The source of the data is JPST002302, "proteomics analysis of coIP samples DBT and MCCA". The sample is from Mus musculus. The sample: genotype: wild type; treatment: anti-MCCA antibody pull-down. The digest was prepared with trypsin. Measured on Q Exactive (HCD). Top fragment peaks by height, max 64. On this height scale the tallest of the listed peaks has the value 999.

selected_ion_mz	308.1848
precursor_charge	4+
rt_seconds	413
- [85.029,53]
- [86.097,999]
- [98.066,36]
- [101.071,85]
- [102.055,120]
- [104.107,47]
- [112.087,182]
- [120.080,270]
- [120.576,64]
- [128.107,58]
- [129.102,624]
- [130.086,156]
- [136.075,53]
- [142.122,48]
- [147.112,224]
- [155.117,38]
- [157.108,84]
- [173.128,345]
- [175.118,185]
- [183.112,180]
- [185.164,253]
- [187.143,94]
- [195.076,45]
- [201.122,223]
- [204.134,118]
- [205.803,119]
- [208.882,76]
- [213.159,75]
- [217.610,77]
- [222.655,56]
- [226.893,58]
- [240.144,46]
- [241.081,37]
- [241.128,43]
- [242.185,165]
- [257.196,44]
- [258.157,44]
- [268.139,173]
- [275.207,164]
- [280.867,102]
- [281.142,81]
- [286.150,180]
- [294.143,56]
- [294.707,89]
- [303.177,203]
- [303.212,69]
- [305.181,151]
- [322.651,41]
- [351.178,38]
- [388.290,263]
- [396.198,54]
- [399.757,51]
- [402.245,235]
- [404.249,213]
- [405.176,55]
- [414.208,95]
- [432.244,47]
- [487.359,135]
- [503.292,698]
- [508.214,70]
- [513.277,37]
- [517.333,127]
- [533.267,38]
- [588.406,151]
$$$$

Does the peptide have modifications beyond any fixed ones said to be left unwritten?
No.

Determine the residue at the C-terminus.
K, that is, lysine.

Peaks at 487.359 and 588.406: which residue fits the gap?
Peak-to-peak difference 101.047; matches threonine (T), residue mass 101.048.

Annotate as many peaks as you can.
86.097 (imm. L/I); 101.071 (imm. Q); 102.055 (imm. E); 112.087 (imm. R-NH3); 129.102 (y1-H2O); 130.086 (y1-NH3); 147.112 (y1); 257.196 (y2-H2O); 258.157 (a2); 268.139 (b2-H2O); 275.207 (y2); 286.150 (b2); 294.707 (y5 2+); 388.290 (y3); 396.198 (b3-H2O); 399.757 (y7-H2O 2+); 414.208 (b3); 487.359 (y4); 588.406 (y5)

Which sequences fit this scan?
1. REQEVTVLKK [95%]
2. REQEVSILKK [5%]

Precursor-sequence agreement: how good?
Compared with the calculated m/z (308.1858), the error amounts to -3.1 ppm.